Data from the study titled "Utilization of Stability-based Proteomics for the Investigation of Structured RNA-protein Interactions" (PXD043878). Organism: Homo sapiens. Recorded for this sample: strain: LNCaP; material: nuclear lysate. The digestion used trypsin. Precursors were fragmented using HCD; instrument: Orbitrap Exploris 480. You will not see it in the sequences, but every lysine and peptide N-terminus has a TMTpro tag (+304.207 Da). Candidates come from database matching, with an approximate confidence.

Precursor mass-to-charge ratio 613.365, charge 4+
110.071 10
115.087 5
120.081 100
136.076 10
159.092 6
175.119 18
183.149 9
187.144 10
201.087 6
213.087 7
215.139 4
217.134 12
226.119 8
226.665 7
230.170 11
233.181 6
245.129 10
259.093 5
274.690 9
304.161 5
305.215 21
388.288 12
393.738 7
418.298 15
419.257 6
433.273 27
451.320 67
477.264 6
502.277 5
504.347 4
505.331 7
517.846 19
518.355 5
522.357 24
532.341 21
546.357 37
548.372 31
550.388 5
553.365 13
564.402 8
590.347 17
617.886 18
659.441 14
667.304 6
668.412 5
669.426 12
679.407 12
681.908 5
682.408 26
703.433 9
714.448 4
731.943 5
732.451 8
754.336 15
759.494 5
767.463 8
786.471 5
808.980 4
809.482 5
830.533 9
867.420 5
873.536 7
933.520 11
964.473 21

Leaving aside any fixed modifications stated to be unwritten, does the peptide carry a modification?
No reportable modification.

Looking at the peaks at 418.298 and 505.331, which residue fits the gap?
The two peaks differ by 87.033; this matches serine (S), residue mass 87.032.

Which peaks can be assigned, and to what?
* 451.32 = y1
* 522.36 = y2
* 669.43 = y3
* 418.30 = b1
* 505.33 = b2
* 517.85 = b4++
* 553.37 = b5++
* 617.89 = b6++
* 682.41 = b7++
* 731.94 = b8++
* 767.46 = b9++
* 504.35 = y2-H2O
* 808.98 = b10-H2O++
* 120.08 = imm. F
* 305.22 = cleaved tag
* 732.45 = b8++ 13C
* 809.48 = b10-H2O++ 13C

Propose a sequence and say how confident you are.
LSPKAEEVATFFAK 99%

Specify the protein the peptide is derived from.
DNA topoisomerase 1 (TOP1, P11387), residues 249 to 262.

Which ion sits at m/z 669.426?
m/z 669.426 is identified as y3, representing the last 3 residues (FAK), charge 1+.